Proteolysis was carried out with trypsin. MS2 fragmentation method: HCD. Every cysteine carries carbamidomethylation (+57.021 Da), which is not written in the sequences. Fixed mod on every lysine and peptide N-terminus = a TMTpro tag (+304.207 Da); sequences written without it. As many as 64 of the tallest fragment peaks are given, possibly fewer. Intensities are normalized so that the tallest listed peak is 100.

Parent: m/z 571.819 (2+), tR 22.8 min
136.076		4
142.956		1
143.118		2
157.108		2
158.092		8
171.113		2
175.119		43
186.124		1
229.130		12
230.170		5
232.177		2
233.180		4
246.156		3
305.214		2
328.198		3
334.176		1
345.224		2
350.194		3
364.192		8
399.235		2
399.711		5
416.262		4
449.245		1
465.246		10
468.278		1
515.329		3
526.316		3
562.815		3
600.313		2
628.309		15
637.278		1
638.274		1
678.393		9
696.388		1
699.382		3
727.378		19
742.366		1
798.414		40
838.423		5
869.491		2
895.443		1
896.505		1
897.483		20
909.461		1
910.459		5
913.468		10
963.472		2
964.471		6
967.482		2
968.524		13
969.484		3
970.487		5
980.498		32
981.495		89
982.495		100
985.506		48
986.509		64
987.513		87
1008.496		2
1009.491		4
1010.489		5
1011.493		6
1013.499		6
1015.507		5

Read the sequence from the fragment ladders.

Given a precursor m/z of 571.819 and a charge of 2+, the neutral mass equals 1141.623 Da.

Stepping through the y ions from the C-terminus, beginning from water plus a proton (19.018):
y1 175.119: +156.101 = R
y2 246.156: +71.037 = A
y3 345.224: +99.068 = V
y4 416.262: +71.038 = A
y5 515.329: +99.067 = V
y6 678.393: +163.064 = Y
Gap between the last y ion and the whole peptide (MH+): 464.24 = C(+57.02) with the terminal +304.21

b series, N-terminal residue first, counted from a proton (1.007):
b1 465.246: +464.239 = C(+57.02) with the terminal +304.21
b2 628.309: +163.063 = Y
b3 727.378: +99.069 = V
b4 798.414: +71.036 = A
b5 897.483: +99.069 = V
b6 968.524: +71.041 = A
Gap between the last b ion and the whole peptide (MH+, less water): 156.10 = R

Spectrum assigned to CYVAVAR (calc. 1141.624 Da).

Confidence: confident
Interpreted peaks: y1 175.12 | y2 246.16 | y3 345.22 | y4 416.26 | y5 515.33 | y6 678.39 | b1 465.25 | b2 628.31 | b3 727.38 | b4 798.41 | b5 897.48 | b6 968.52 | y1-H2O 157.11 | y1-NH3 158.09 | y2-NH3 229.13 | y3-NH3 328.20 | y4-NH3 399.24 | a2 600.31 | a3 699.38 | a5 869.49 | precursor-H2O++ 562.82 | internal-YVA 334.18 | imm. Y 136.08 | whole tag 305.21